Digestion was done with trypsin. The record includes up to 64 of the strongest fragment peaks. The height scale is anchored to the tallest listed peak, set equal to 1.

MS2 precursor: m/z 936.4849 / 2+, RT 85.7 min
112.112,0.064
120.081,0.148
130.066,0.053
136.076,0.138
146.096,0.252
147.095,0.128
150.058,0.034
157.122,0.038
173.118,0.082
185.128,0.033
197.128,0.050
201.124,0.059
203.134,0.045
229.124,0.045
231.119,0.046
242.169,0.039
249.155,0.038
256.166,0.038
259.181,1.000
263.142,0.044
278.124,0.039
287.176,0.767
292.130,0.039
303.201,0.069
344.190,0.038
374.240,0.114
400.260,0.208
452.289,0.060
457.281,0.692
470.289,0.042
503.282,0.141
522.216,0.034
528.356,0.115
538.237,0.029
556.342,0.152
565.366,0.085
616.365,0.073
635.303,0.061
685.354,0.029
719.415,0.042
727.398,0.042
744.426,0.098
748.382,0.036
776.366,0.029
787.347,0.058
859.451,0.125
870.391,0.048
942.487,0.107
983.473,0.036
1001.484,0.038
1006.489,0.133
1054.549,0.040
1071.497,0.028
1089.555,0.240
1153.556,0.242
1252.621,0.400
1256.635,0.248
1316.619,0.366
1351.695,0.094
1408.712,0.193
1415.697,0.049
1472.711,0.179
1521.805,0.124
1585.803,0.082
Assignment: [+26.0157]-LFLGVYFM[+15.9949]DQIEAGVK [good]
Error: +0.7 ppm
Matched intensity: 73%
Cleavages seen: 12 of 15
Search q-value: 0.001
Neutral mass: 1870.955 Da
Assigned peaks:
m/z 259.181: a2
m/z 287.176: b2
m/z 457.281: b4
m/z 1252.621: y11-CH4SO
m/z 1316.619: y11
m/z 1153.556: y10
m/z 1089.555: y10-CH4SO
m/z 400.260: b3
m/z 1408.712: y13-CH4SO
m/z 1472.711: y13
m/z 120.081: immonium F
m/z 503.282: y5
m/z 136.076: immonium Y
m/z 1006.489: y9
m/z 859.451: y8
m/z 1521.805: y14-CH4SO
m/z 374.240: y4
m/z 942.487: y9-CH4SO
m/z 744.426: y7
m/z 1351.695: y12-CH4SO
m/z 1585.803: y14
m/z 616.365: y6
m/z 303.201: y3
m/z 112.112: a1
m/z 1415.697: y12
m/z 263.142: internal VY
m/z 719.415: b6
m/z 727.398: y7-NH3